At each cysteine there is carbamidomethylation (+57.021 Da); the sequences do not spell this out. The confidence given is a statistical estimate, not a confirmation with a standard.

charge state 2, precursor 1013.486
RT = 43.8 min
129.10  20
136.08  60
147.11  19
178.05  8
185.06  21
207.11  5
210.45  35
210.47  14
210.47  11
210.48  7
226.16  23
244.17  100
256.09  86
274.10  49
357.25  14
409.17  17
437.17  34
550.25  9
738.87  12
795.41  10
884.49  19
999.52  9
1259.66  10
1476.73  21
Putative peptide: DSAYLGCFIDNAARDLPK, probability 99%
Modified residues: only the fixed ones | Molecular formula: C88H136N24O29S | Calculated monoisotopic mass: 2024.9626 Da | Intensity explained: 87% | Bonds covered: 9 of 17 | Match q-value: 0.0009 | Precursor neutral mass: 2024.957 Da | Residues whose order the peaks leave open: D1-A3, G6-C7, F8-I9, N11-D15
Identified fragments:
ion	m/z
y_1-H2O	129.10
Y immonium	136.08
y_1	147.11
b_2-H2O	185.06
y_2-H2O	226.16
y_2	244.17
b_3-H2O	256.09
b_3	274.10
y_3	357.25
a_4	409.17
b_4	437.17
b_5	550.25
y_13^2+	738.87
y_14^2+	795.41
y_8	884.49
y_9	999.52
y_11	1259.66
y_13	1476.73

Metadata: The analysed material came from Macrostomum lignano. Recorded for this sample: strain: DV1; material: adhesive footprints. Digestion enzyme: trypsin. The mass spectrometer used was Q Exactive, with HCD as the fragmentation method.